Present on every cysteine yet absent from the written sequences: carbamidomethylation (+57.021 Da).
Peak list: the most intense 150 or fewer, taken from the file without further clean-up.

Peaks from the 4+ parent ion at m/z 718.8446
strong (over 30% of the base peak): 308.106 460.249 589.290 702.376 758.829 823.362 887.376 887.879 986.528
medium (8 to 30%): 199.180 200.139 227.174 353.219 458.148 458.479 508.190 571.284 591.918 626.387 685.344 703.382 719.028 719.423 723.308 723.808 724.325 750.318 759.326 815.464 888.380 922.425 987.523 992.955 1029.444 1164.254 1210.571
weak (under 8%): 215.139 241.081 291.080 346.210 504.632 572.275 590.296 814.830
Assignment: FCEALKNHDTDNAQELGNLLENQAK [0.90]
Explained intensity: 76% | Bonds covered: 11 of 24 | Protein: TIR domain-containing protein (TRIADDRAFT_59582, B3S621) | Position in protein: 59-83 | Neutral mass: 2871.349 Da
Marked peaks: 199.180 is internal LL-CO, 200.139 is y2-H2O, 227.174 is internal LL, 308.106 is b2, 346.210 is y3, 460.249 is y4, 508.190 is b4, 571.284 is y5-H2O, 572.275 is y5-NH3, 589.290 is y5, 590.296 is y5 iso1, 591.918 is b15^3+, 685.344 is y6-NH3, 702.376 is y6, 703.382 is y6 iso1, 723.308 is b12^2+, 723.808 is b12^2+ iso1, 724.325 is b19^3+, 750.318 is b13-NH3^2+, 758.829 is b13^2+, 759.326 is b13^2+ iso1, 815.464 is y7, 887.376 is b15^2+, 887.879 is b15^2+ iso1, 888.380 is b15^2+ iso2, 986.528 is y9, 987.523 is y9 iso1, 1029.444 is b18^2+

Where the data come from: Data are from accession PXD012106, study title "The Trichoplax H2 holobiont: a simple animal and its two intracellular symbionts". Taxon: Trichoplax sp. H2. Sample details: material: whole animals. Enzymatic digestion was performed using trypsin. Fragment spectra were generated by HCD and measured on Q Exactive.